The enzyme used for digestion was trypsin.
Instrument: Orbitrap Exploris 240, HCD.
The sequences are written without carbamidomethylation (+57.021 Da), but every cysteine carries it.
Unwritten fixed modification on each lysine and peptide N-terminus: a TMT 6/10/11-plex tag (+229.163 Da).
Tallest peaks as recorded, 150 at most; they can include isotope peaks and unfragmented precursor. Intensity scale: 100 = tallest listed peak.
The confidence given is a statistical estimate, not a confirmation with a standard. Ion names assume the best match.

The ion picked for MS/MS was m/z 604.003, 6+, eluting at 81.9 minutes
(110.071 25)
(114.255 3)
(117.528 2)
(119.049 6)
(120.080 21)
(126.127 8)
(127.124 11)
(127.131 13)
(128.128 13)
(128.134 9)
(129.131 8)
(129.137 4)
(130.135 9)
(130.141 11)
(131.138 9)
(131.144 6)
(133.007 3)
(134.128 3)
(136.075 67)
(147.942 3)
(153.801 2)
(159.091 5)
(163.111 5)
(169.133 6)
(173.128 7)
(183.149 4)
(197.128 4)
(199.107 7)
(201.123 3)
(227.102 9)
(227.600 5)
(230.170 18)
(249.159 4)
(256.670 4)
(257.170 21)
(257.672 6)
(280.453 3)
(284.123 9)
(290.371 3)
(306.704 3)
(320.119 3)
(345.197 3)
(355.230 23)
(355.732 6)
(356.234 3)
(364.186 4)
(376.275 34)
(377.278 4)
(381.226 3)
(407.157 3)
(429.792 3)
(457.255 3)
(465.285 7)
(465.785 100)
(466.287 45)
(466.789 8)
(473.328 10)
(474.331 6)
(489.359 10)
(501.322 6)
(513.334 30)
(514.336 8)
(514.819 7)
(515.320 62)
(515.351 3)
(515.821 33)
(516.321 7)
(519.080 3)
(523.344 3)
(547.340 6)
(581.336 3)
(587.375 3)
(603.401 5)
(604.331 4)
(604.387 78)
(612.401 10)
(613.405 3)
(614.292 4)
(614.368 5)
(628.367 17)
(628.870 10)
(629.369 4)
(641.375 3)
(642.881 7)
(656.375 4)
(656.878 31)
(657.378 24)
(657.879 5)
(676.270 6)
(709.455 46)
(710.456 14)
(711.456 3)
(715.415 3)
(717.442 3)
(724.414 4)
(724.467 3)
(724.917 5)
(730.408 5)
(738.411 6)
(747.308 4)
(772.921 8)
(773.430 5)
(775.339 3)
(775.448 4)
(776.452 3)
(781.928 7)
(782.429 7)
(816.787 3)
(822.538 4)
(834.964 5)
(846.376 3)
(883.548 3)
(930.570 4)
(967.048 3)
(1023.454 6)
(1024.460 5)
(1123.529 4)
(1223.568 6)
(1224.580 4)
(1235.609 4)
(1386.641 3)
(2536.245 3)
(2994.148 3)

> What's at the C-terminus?
K = lysine.

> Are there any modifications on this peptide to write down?
The answer is no.

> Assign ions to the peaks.
110.071 is H immonium | 120.080 is F immonium | 126.127 is tag reporter | 127.124 is tag reporter | 127.131 is tag reporter | 128.128 is tag reporter | 128.134 is tag reporter | 129.131 is tag reporter | 129.137 is tag reporter | 130.135 is tag reporter | 130.141 is tag reporter | 131.138 is tag reporter | 131.144 is tag reporter | 136.075 is Y immonium | 169.133 is int VP-CO | 173.128 is int SL-CO | 197.128 is int VP | 199.107 is int PE-CO | 201.123 is int SL | 227.102 is int PE | 230.170 is intact tag | 257.170 is y2^2 | 257.672 is y2^2+i | 284.123 is int PEG | 306.704 is y3^2 | 345.197 is b1 | 355.230 is y4^2 | 355.732 is y4^2+i | 356.234 is y4^2+2i | 364.186 is int YSL | 376.275 is y1 | 377.278 is y1+i | 465.785 is b4^2 | 466.287 is b4^2+i | 466.789 is b4^2+2i | 513.334 is y2 | 514.336 is y2+i | 515.320 is b5^2 | 515.821 is b5^2+i | 516.321 is b5^2+2i | 612.401 is y3 | 613.405 is y3+i | 628.367 is b7^2 | 628.870 is b7^2+i | 629.369 is b7^2+2i | 656.878 is b8^2 | 657.378 is b8^2+i | 657.879 is b8^2+2i | 709.455 is y4 | 710.456 is y4+i | 711.456 is y4+2i | 730.408 is y10^2 | 738.411 is b9^2 | 772.921 is b10-H2O^2 | 773.430 is b10-H2O^2+i | 781.928 is b10^2 | 782.429 is b10^2+i | 822.538 is y5 | 930.570 is b4

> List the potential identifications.
DLKDVPEGYSLYLAHEFFDVLPVHK, 99%

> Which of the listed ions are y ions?
y1, y2, y3, y4, y5 and y10.

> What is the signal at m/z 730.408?
m/z 730.408 corresponds to y10^2, i.e. the last 10 residues (EFFDVLPVHK), charge 2+.

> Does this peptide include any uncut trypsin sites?
1: after K3.

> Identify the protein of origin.
Protein arginine methyltransferase NDUFAF7, mitochondrial (Ndufaf7, Q9CWG8), residues 196 to 220.